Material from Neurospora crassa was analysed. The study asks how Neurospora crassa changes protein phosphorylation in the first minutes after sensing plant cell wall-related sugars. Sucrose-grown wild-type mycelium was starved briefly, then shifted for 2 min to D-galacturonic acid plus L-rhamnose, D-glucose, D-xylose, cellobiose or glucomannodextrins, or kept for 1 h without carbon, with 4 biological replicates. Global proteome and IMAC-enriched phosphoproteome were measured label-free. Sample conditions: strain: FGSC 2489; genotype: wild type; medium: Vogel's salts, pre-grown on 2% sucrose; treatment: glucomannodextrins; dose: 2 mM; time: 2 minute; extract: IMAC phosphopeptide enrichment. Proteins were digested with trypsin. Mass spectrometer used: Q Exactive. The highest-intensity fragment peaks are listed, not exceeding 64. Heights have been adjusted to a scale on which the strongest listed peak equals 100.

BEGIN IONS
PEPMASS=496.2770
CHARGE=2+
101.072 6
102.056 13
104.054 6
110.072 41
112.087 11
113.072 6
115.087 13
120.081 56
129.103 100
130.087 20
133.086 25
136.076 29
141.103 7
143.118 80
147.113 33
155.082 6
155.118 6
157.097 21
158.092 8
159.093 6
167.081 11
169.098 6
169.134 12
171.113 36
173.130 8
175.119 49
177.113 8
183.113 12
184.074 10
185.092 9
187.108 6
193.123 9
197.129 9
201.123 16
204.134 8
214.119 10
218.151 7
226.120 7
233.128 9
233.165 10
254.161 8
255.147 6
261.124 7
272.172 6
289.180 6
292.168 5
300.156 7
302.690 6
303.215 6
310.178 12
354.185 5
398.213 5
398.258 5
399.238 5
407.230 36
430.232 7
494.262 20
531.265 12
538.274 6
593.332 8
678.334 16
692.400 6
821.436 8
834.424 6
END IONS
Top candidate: GLEVVSPYK [near certain, 99%]
Chemical formula: C46H74N10O14 | Intensity explained: 43% | Bond coverage: 7 of 8 | Protein: Protein disulfide-isomerase (NCU09223, Q7S399) | Location: 102-110 | Species: Neurospora crassa | Stretches of unproven order: G1-L2
Interpreted peaks: 147.113 [y1] | 310.178 [y2] | 407.230 [y3] | 494.262 [y4] | 593.332 [y5] | 692.400 [y6] | 821.436 [y7] | 171.113 [b2] | 300.156 [b3] | 129.103 [y1-H2O] | 130.087 [y1-NH3] | 292.168 [y2-H2O] | 143.118 [a2] | 102.056 [Imm-E] | 136.076 [Imm-Y]